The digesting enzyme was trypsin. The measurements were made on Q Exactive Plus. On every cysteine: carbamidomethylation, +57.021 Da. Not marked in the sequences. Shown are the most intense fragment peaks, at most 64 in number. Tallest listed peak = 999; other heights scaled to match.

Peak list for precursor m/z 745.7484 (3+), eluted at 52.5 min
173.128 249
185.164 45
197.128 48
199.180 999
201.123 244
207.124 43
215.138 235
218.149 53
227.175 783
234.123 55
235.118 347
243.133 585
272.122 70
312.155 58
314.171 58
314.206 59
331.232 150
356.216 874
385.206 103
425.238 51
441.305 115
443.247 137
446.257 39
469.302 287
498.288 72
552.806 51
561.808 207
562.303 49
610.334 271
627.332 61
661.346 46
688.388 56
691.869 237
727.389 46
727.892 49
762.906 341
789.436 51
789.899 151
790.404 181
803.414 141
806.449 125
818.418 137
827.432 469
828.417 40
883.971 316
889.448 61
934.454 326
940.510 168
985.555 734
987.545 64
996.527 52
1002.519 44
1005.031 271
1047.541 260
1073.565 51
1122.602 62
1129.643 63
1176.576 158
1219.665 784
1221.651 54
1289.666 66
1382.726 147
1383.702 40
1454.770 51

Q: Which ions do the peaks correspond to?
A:
ion	m/z
internal PV	197.128
a(2)	199.180
y(2)-NH3	201.123
internal PH-CO	207.124
internal TI	215.138
y(2)	218.149
b(2)	227.175
internal PH	235.118
internal LE	243.133
internal EAA	272.122
internal IEA	314.171
y(3)-NH3	314.206
y(3)	331.232
b(3)	356.216
internal IEAA	385.206
a(4)	441.305
internal VTIE	443.247
y(4)	446.257
b(4)	469.302
y(10)-H2O^2	552.806
y(10)^2	561.808
y(11)^2	610.334
y(6)	688.388
y(12)^2	691.869
y(13)^2	727.389
y(13)^2 iso1	727.892
y(14)^2	762.906
y(7)	789.436
y(15)-H2O^2	818.418
y(15)^2	827.432
y(16)^2	883.971
y(17)^2	940.510
y(9)	985.555
y(18)-NH3^2	996.527
y(18)^2	1005.031
y(10)	1122.602
y(11)	1219.665
y(12)	1382.726

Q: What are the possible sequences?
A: ILELIEAAYPHPVTIEDLAK
Match probability: 99%

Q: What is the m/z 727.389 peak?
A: The annotation at m/z 727.389 is y(13)^2, which stands for the last 13 residues (AYPHPVTIEDLAK), charge 2+.